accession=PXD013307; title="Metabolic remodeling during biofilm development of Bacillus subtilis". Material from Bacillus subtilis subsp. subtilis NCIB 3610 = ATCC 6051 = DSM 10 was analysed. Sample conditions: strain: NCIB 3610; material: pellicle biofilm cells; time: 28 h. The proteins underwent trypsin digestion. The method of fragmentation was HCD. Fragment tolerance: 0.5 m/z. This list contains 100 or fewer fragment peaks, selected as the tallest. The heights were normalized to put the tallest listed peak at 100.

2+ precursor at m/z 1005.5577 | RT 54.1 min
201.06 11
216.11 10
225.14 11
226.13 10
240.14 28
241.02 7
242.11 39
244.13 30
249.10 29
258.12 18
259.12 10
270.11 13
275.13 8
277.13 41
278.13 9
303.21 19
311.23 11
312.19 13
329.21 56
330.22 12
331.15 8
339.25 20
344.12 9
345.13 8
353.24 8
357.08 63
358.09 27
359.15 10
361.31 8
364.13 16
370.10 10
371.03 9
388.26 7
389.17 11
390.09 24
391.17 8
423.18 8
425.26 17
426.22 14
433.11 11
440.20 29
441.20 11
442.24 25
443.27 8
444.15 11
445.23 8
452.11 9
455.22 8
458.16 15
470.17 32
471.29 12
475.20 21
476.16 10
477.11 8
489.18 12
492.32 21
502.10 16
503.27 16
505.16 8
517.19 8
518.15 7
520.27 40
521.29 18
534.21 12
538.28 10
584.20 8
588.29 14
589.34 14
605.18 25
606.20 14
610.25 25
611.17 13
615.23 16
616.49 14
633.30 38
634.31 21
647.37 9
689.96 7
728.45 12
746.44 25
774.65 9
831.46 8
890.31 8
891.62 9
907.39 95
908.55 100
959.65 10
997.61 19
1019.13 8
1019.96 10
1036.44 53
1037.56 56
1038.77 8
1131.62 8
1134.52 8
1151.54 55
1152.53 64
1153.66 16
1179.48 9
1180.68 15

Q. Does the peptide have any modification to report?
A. Modifications to report: none.

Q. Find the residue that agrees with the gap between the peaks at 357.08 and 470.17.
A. The separation is 113.09, consistent with leucine or isoleucine (L/I) at residue mass 113.08.

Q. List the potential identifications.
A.
1. LSGVLYILDEPSIGLHQR	99%

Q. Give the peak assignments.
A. 201.06 = b2; 240.14 = b3-H2O; 258.12 = b3; 303.21 = y2; 357.08 = b4; 423.18 = y3-NH3; 440.20 = y3; 441.20 = y3 M+1; 442.24 = a5; 452.11 = b5-H2O; 470.17 = b5; 471.29 = b5 M+1; 610.25 = y5; 611.17 = y5 M+1; 615.23 = b6-H2O; 633.30 = b6; 728.45 = b7-H2O; 746.44 = b7; 831.46 = a8; 907.39 = y8; 1036.44 = y9; 1134.52 = y10-NH3; 1151.54 = y10

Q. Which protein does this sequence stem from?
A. UvrABC system protein A (uvrA, O34863), residues 505 to 522.

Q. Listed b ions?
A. b2, b3, b4, b5, b6 and b7.

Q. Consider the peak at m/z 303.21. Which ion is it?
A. Peak at m/z 303.21, assigned y2: the last 2 residues (QR), charge 1+.